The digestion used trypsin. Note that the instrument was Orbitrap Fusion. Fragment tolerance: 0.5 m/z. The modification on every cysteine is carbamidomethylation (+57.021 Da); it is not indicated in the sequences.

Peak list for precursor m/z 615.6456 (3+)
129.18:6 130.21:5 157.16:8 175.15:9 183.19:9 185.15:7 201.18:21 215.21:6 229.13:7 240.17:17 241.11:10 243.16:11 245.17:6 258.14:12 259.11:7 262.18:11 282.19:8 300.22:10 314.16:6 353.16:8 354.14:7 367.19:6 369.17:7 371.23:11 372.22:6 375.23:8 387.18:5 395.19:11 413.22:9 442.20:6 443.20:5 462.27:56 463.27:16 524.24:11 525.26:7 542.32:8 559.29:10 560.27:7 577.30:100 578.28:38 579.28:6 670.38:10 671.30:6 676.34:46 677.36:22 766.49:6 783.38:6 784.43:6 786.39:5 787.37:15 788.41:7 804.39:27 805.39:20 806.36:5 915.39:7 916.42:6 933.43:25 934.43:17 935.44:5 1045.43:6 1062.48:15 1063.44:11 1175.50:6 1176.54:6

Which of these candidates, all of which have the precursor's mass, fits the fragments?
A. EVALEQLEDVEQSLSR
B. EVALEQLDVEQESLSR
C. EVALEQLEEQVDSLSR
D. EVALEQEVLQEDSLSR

The answer is C, EVALEQLEEQVDSLSR.

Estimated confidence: 99%
Peak identities: 157.16 is y1-H2O, 175.15 is y1, 201.18 is a2, 229.13 is b2, 245.17 is y2-NH3, 262.18 is y2, 282.19 is b3-H2O, 300.22 is b3, 375.23 is y3, 395.19 is b4-H2O, 413.22 is b4, 462.27 is y4, 463.27 is y4 isotope, 524.24 is b5-H2O, 542.32 is b5, 559.29 is y5-H2O, 577.30 is y5, 578.28 is y5 isotope, 670.38 is b6, 676.34 is y6, 677.36 is y6 isotope, 766.49 is b7-NH3, 786.39 is y7-H2O, 787.37 is y7-NH3, 788.41 is y7-NH3 isotope, 804.39 is y7, 933.43 is y8, 934.43 is y8 isotope, 1062.48 is y9, 1063.44 is y9 isotope, 1175.50 is y10